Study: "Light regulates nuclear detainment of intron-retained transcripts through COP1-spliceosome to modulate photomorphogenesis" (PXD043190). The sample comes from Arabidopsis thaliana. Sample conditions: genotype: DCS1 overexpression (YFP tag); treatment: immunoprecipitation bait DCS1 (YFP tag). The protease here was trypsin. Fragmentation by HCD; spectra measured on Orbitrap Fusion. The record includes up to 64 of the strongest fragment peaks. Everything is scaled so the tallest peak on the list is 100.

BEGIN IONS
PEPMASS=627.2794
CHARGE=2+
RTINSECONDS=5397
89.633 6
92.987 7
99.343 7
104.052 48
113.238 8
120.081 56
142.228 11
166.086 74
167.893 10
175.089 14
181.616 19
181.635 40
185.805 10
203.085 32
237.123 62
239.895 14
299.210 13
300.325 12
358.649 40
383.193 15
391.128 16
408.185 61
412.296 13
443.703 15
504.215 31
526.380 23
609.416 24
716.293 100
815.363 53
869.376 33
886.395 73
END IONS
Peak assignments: y1 = 166.086, y2 = 237.123, b4 = 504.215, b6 = 716.293, b7 = 815.363, b8 = 886.395, b8-NH3 = 869.376, int AM-CO = 175.089, int AM = 203.085, int PDVA = 383.193, int M[Oxidation]EN = 391.128, imm M = 104.052, imm F = 120.081
Candidate: IM[Oxidation]ENPDVAMAF [99%]
Modified residues: oxidation on M2
Formula: C54H84N12O18S2
Precursor mass error: -2.0 ppm
Bonds covered: 6 of 10
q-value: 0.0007
Cleavage: one end was not made by the enzyme
Order not shown by the fragments: I1-N4, P5-D6